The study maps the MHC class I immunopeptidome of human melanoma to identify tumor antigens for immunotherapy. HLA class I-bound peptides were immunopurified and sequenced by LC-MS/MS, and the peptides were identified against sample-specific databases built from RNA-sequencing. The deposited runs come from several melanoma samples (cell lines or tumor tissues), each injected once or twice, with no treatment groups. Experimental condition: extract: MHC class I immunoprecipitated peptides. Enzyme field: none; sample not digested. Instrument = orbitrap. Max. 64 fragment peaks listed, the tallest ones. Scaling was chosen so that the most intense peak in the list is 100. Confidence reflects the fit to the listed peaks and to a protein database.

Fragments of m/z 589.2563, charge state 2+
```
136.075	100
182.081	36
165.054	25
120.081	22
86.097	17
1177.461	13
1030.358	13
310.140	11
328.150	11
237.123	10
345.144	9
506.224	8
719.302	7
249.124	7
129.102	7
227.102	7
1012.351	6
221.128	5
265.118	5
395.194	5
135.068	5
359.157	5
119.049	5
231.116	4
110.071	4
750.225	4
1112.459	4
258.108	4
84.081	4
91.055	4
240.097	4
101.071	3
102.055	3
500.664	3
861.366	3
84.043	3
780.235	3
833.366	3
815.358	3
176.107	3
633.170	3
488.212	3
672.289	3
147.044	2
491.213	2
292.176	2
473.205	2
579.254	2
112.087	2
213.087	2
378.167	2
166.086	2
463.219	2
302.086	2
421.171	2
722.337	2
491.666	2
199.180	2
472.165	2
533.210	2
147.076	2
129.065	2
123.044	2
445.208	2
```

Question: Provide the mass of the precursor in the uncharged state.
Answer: The value is 1176.498 Da, the product of (m/z − 1.00728) and 2.

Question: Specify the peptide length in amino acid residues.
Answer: 9 residues long.

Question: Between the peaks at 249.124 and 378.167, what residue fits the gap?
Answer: For a gap of 129.043, the match is glutamate (E), with residue mass 129.043.

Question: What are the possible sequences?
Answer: FTEQPETYY
Conf.: high, 99%

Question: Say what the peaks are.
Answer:
* 182.081 = y1
* 345.144 = y2
* 672.289 = y5
* 249.124 = b2
* 378.167 = b3
* 506.224 = b4
* 833.366 = b7
* 231.116 = b2-H2O
* 488.212 = b4-H2O
* 815.358 = b7-H2O
* 221.128 = a2
* 227.102 = PE internal
* 237.123 = TY-CO internal
* 240.097 = EQ-H2O internal
* 258.108 = EQ internal
* 265.118 = TY internal
* 310.140 = PET-H2O internal
* 328.150 = PET internal
* 359.157 = TEQ internal
* 491.213 = PETY internal
* 101.071 = immonium Q
* 102.055 = immonium E
* 120.081 = immonium F
* 136.075 = immonium Y